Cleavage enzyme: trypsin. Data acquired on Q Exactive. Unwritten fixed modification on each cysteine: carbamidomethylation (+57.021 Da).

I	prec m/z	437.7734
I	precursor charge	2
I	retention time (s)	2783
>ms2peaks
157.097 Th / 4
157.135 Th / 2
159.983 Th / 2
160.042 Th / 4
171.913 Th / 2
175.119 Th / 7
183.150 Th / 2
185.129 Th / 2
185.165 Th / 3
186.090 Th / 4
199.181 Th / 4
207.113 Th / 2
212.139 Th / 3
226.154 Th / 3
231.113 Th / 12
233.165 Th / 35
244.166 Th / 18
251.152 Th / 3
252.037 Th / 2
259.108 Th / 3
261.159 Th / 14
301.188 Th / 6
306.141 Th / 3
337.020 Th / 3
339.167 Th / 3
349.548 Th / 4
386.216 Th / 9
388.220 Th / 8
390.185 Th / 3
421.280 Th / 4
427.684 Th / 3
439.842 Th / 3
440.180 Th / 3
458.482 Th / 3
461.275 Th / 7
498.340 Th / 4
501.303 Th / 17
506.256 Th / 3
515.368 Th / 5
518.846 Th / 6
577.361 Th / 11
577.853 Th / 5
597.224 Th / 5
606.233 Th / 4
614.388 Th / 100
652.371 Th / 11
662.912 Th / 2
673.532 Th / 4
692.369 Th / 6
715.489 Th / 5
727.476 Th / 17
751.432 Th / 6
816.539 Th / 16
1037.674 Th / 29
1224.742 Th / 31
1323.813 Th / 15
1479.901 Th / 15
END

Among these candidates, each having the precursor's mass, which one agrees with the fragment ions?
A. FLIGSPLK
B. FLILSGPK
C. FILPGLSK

Answer: B
Matching b and y ions: 5 for A, 8 for B and 5 for C.

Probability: 0.99
Annotated peaks: 244.166 y2 +PK, 301.188 y3 +G, 388.220 y4 +S, 501.303 y5 +L, 251.152 y5++, 614.388 y6 +I, 727.476 y7 +L, 261.159 b2 +FL, 226.154 y2-H2O, 233.165 a2